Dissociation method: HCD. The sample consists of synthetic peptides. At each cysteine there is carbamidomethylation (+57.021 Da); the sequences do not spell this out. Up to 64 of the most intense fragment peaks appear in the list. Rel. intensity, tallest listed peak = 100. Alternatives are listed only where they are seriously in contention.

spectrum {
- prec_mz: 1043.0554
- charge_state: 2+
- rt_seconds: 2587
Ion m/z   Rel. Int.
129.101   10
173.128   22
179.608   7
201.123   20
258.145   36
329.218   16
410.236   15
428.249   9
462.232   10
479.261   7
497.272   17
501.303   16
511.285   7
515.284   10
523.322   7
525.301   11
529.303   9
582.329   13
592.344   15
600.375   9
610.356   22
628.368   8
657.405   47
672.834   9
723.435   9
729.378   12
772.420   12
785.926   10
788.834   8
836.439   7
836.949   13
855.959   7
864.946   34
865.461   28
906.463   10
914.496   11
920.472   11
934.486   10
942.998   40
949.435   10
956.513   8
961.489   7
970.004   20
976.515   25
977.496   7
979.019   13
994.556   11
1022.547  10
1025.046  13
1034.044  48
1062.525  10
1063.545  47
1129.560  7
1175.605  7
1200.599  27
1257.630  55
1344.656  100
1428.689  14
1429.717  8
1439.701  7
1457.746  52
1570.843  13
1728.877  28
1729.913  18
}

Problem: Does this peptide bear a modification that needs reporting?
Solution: None.

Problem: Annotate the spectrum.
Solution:
- y(5), 501.303
- y(6) +R, 657.405
- y(7) +D, 772.420
- y(9) +GF, 976.515
- y(10) +S, 1063.545
- y(11) +H, 1200.599
- y(12) +G, 1257.630
- y(13) +S, 1344.656
- y(13)++, 672.834
- y(14) +L, 1457.746
- y(14)++, 729.378
- y(15) +L, 1570.843
- y(15)++, 785.926
- y(16)++ +T, 836.439
- y(17) +G, 1728.877
- y(17)++, 864.946
- y(18)++ +V, 914.496
- y(19)++ +G, 942.998
- b(2) +SI, 201.123
- b(3) +G, 258.145
- b(6) +VGT, 515.284
- b(7) +L, 628.368
- b(11), 1022.547
- b(15), 1428.689
- b(19)++, 920.472
- b(20)++ +V, 970.004
- y(1)-H2O, 129.101
- y(17)-H2O++, 855.959
- y(19)-NH3++, 934.486
- b(6)-H2O, 497.272
- b(7)-H2O, 610.356
- b(8)-H2O, 723.435
- b(20)-NH3++, 961.489
- a(2), 173.128
- parent-H2O++, 1034.044

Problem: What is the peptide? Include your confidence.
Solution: SIGVGTLLSGHSGFDRPSAVK - 99%

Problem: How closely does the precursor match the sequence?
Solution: The calculated m/z comes out at 1043.0580, for an error of -2.5 ppm.

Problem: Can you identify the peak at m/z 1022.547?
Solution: m/z 1022.547 = b(11); the first 11 residues (SIGVGTLLSGH), charge 1+.